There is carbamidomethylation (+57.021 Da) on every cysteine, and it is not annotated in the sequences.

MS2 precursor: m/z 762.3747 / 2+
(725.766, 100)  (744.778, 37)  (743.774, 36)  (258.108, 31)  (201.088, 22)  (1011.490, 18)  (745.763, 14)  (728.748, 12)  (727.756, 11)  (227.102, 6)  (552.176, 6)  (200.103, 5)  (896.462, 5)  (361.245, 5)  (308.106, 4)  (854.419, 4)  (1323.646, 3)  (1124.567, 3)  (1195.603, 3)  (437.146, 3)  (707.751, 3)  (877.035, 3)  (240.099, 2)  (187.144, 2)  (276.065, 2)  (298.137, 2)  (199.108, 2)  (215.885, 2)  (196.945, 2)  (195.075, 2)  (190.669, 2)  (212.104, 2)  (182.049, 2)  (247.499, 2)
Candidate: AEGAALDCFEVTLK
Probability: 99%
Mass error: +0.7 ppm; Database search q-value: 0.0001; Protein match: Spindlin interactor and repressor of chromatin-binding protein (SPINDOC, Q9BUA3); Protein positions: 5-18; Protein's organism: Homo sapiens
Labelled peaks: y3 = 361.245, y7 = 896.462, y8 = 1011.490, y9 = 1124.567, y10 = 1195.603, b2 = 201.088, b3 = 258.108, b3-H2O = 240.099, internal GAA = 200.103, internal CFE = 437.146, internal DCFE = 552.176

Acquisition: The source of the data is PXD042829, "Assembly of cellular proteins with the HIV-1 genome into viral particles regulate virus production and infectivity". The material is from Homo sapiens. Conditions of this sample: strain: SupT1; material: Flag immunoprecipitate from cell lysate. Digest: trypsin. Instrument = Q Exactive. Fragment peaks have been charge-reduced to 1+ wherever their charge could be determined.